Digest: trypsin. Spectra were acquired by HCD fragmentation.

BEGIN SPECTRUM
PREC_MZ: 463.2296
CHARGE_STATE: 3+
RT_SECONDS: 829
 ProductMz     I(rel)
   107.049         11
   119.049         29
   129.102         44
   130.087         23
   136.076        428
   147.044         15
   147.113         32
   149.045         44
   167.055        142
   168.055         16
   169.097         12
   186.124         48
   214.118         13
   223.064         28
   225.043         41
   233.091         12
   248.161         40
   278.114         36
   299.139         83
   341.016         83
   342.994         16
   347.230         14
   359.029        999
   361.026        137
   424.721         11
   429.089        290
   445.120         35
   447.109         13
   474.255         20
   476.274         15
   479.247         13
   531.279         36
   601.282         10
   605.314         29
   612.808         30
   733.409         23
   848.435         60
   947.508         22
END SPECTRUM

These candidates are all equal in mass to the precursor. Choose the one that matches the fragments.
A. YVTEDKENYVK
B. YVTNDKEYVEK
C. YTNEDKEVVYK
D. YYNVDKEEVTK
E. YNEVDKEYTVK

(D)
Ion types: b and y; matched: 2 for A, 2 for B, 2 for C, 12 for D and 4 for E.

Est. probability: 99%
Marked peaks:
129.102,y1-18
130.087,y1-17
136.076,imm. Y
147.113,y1
248.161,y2
299.139,a2
347.230,y3
424.721,y7^2+
474.255,y8^2+
476.274,y4
531.279,y9^2+
605.314,y5
612.808,y10^2+
733.409,y6
848.435,y7
947.508,y8